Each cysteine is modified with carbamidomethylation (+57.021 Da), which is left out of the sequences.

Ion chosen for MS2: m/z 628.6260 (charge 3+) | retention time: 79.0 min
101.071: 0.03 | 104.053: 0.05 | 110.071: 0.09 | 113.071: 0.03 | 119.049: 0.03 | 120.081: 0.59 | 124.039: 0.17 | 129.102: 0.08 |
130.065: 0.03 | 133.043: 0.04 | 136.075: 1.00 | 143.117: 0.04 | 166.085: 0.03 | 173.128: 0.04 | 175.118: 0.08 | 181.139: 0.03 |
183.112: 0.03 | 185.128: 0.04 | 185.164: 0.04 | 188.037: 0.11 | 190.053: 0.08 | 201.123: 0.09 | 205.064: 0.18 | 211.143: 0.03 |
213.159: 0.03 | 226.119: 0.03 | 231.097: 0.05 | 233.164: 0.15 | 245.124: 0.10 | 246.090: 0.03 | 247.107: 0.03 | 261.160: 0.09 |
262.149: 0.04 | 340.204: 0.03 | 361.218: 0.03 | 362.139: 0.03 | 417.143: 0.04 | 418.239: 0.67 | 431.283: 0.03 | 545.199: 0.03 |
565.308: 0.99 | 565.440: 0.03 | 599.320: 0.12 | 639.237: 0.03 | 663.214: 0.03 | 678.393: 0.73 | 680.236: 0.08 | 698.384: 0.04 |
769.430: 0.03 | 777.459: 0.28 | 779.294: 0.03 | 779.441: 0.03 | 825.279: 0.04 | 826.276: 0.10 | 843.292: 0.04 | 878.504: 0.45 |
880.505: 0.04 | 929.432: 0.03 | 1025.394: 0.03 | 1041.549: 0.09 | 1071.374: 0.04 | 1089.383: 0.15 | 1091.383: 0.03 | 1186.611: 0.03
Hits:
1) GM[+15.9949]TEMNYYTVLFGVSR (prob. 99%)
Mods: oxidation on M2; Chemical formula: C83H126N20O26S2; Calculated monoisotopic mass: 1882.8594 Da; Explained intensity: 78%; Bond coverage: 11 of 15; Source protein: Citrate synthase, mitochondrial (CS, O75390)
Assigned peaks: imm(Y) 136.075, y5 565.308, y6 678.393, y4 418.239, imm(F) 120.081, y8 878.504, y7 777.459, b2 205.064, internal LF-CO 233.164, y2-NH3 245.124, b7-NH3 826.276, internal TV 201.123, internal LF 261.160, y1 175.118, b6 680.236, internal TE 231.097, imm(M) 104.053, internal TV-CO 173.128, b7-H2O 825.279, b4-H2O 417.143, b7 843.292, internal VL-CO 185.164, y2 262.149, internal TV-H2O 183.112, y3 361.218, b6-NH3 663.214, internal VL 213.159, y10-H2O 1186.611, internal MN 246.090, internal TEM 362.139

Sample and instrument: The sample under study is from Homo sapiens. Conditions of this sample: extract: diGly (K-epsilon-GG) ubiquitin remnant enrichment; method: triplex SILAC (light/medium/heavy), basic reversed-phase fractionation, Q Exactive; silac mix: light lenalidomide 1 uM, medium lenalidomide 0.1 uM, heavy DMSO; fraction: 6. Peptide fragmentation: HCD.